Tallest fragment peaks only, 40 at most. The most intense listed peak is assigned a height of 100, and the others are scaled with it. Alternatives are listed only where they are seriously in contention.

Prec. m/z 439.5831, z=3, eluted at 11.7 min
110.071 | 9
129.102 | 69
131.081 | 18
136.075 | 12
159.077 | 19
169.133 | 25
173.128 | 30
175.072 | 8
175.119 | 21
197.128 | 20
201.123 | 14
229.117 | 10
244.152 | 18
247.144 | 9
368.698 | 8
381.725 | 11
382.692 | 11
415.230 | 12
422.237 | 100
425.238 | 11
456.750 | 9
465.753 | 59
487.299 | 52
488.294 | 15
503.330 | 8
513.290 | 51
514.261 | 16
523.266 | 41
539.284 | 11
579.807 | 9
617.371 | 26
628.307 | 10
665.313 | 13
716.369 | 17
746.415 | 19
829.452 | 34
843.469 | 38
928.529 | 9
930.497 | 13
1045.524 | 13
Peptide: KYPVLNDPSKR - very strong
Elemental formula: C59H97N17O17
Precursor error: +2.0 ppm
Matched intensity: 26%
Protein match: beta-N-acetylhexosaminidase (Amuc_1924, B2UNM1)
Protein's organism: Akkermansia muciniphila
Precursor neutral mass: 1315.727 Da
Order not fixed by the main ion series: K1-Y2, N6-D7, P8-K10
Ions assigned: y(1) = 175.119; y(4) = 487.299; y(4)²⁺ = 244.152; y(6) = 716.369; y(7) = 829.452; y(7)²⁺ = 415.230; y(8) = 928.529; y(9)²⁺ = 513.290; internal-PVLND = 539.284; imm(Y) = 136.075
Likely also present: ASLDSPENSKLR (3+), giving b(2) = 159.077; y(4) = 503.330; y(5) = 617.371; y(6) = 746.415; y(7) = 843.469; y(8) = 930.497; y(9) = 1045.524

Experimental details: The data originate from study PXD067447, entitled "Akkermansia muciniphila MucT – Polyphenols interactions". Species of origin: Akkermansia muciniphila ATCC BAA-835. Recorded for this sample: strain: MucT (ATCC BAA-835); material: cells; medium: basal medium; treatment: vehicle control; time: 12 h. The proteins underwent trypsin digestion. These are HCD spectra acquired on Orbitrap Exploris 480.